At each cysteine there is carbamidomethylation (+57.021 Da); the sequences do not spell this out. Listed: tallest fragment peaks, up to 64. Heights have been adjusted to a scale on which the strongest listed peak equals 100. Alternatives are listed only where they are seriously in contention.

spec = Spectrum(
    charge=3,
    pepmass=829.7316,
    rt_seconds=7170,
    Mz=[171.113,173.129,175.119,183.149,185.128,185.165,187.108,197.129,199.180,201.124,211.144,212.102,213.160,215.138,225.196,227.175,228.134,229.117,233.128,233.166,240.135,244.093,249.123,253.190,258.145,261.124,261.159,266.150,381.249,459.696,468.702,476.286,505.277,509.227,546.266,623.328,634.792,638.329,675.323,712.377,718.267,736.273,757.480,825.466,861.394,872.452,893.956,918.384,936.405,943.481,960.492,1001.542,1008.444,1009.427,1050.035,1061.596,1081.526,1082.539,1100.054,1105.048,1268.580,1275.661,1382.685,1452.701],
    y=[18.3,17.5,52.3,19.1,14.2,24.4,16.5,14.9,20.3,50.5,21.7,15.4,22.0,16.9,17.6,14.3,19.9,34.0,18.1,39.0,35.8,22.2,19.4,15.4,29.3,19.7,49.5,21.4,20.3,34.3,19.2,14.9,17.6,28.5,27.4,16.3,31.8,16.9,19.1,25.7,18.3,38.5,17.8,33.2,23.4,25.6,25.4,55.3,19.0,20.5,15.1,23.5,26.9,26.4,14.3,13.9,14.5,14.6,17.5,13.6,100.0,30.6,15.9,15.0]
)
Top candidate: [+26.0157]-YSNEDTLSVALPYFWEHFDK, long shot, 35%
Neutral mass: 2486.173 Da
Fragment ions: y4 (546.266), y5 (675.323), y6 (861.394), y7 (1008.444), y9 (1268.580), y9 2+ (634.792), y11 (1452.701), b6 (736.273), b8 (936.405), b6-H2O (718.267), b8-H2O (918.384), a2 (249.123), int(SVA-H2O) (240.135), int(SVA) (258.145), int(VALP) (381.249)

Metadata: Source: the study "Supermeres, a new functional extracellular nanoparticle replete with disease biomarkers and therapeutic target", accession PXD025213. Source species: Homo sapiens. The proteins underwent trypsin digestion. Spectra from Q Exactive Plus, fragmentation method HCD.